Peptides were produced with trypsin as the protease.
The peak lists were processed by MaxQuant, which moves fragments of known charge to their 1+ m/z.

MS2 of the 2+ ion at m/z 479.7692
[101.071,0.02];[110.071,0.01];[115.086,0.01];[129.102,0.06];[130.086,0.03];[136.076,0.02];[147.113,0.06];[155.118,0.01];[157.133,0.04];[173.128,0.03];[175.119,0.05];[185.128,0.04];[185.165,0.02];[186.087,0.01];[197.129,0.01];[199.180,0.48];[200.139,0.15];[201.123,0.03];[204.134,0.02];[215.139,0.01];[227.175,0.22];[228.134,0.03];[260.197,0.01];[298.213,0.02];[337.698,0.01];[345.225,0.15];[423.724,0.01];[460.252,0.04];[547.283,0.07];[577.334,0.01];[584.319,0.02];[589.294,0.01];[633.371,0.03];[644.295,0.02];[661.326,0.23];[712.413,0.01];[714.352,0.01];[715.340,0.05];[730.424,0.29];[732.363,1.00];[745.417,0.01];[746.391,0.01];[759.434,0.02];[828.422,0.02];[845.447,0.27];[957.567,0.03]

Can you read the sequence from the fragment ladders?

A precursor at m/z 479.7692 with charge 2+ means a neutral mass of 957.524 Da.

Beginning at water plus a proton (19.018), read the y ions from the C-terminus:
y1 175.119: +156.101 = R
y3 345.225: +170.106 = a gap that could be A + V, or G + L/I
y4 460.252: +115.027 = D
y5 547.283: +87.031 = S
y6 661.326: +114.043 = N
y7 732.363: +71.037 = A
y8 845.447: +113.084 = L/I
The gap from the last y ion to the whole peptide (MH+) is 113.08, which corresponds to L/I

The b ions, taken from the N-terminus, build up from a proton (1.007):
b2 227.175: +226.168 = possibly L/I + L/I
b3 298.213: +71.038 = A

Partial sequence: LLANSD{170.106}R. Mass does not tell L from I, so L stands for either.

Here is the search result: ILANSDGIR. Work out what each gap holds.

170.106 = GI (calculated 170.106)
Whole peptide: calculated 957.524 Da, measured 957.524.

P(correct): 99%
Assigned peaks: 175.119: y1; 345.225: y3; 460.252: y4; 547.283: y5; 661.326: y6; 732.363: y7; 845.447: y8; 227.175: b2; 298.213: b3; 644.295: y6-NH3; 714.352: y7-H2O; 715.340: y7-NH3; 828.422: y8-NH3; 199.180: a2; 157.133: LA-CO internal; 185.128: LA internal; 186.087: AN internal